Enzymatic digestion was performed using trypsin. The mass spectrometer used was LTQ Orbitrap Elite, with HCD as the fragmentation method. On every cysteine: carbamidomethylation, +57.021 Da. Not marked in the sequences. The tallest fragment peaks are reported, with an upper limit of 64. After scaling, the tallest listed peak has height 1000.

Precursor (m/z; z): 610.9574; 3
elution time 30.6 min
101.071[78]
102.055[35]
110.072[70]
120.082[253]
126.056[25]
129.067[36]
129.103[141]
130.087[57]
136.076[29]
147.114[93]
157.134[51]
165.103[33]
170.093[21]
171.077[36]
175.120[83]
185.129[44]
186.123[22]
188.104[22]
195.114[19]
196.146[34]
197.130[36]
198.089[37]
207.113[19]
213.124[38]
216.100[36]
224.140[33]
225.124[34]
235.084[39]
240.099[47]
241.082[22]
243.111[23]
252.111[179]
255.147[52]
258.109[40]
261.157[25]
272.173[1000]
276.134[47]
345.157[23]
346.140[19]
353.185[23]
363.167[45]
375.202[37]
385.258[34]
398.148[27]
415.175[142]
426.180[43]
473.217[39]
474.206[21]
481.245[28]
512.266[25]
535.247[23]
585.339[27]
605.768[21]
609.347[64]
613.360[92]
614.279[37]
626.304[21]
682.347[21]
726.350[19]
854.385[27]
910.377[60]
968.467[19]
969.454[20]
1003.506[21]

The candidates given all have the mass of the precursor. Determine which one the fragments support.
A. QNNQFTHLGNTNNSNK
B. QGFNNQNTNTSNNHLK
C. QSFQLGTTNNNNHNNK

Choice C, QSFQLGTTNNNNHNNK. Looking at matched b and y ions, we get 4 for A, 1 for B and 11 for C.

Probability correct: 99%
Fragment ions:
ion	m/z
a(1)	101.071
imm(H)	110.072
imm(F)	120.082
y(1)-H2O	129.103
y(1)-NH3	130.087
y(1)	147.114
y(3)^2+	188.104
b(2)-H2O	198.089
b(2)	216.100
y(2)	261.157
b(3)-H2O	345.157
b(3)-NH3	346.140
b(3)	363.167
y(3)	375.202
b(4)-H2O	473.217
b(4)-NH3	474.206
y(4)	512.266
y(9)^2+	535.247
y(11)-NH3^2+	605.768
y(11)^2+	614.279
y(5)	626.304
y(7)	854.385